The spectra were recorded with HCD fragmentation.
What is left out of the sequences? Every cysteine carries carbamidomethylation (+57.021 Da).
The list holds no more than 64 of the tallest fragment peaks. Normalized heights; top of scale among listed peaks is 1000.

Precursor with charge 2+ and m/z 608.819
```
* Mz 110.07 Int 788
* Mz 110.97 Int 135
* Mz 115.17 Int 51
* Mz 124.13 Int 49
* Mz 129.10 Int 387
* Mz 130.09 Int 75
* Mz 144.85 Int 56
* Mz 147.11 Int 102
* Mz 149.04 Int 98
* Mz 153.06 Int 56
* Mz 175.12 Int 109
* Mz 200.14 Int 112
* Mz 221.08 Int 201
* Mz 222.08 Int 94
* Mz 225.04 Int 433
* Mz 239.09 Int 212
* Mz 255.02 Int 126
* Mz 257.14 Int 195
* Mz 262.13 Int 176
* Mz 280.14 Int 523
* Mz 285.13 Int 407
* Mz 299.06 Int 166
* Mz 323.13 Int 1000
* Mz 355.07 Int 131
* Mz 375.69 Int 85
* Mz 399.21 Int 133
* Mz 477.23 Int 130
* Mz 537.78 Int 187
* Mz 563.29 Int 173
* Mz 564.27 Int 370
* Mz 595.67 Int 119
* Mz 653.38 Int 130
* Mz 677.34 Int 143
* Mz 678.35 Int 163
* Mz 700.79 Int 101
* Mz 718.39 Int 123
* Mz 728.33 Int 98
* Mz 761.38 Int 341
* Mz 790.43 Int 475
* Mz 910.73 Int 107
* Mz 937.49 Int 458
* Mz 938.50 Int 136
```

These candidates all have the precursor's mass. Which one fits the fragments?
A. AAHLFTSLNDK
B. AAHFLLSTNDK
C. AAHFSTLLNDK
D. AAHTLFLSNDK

B; AAHFLLSTNDK. b and y ions matched to peaks: 5 for A, 9 for B, 5 for C and 4 for D.

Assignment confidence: very high, 99%
Fragment assignments:
110.07	H immonium
129.10	y1-18
130.09	y1-17
147.11	y1
262.13	b3-18
280.14	b3
477.23	y4
537.78	y9^2+
564.27	y5
653.38	b6
677.34	y6
790.43	y7
937.49	y8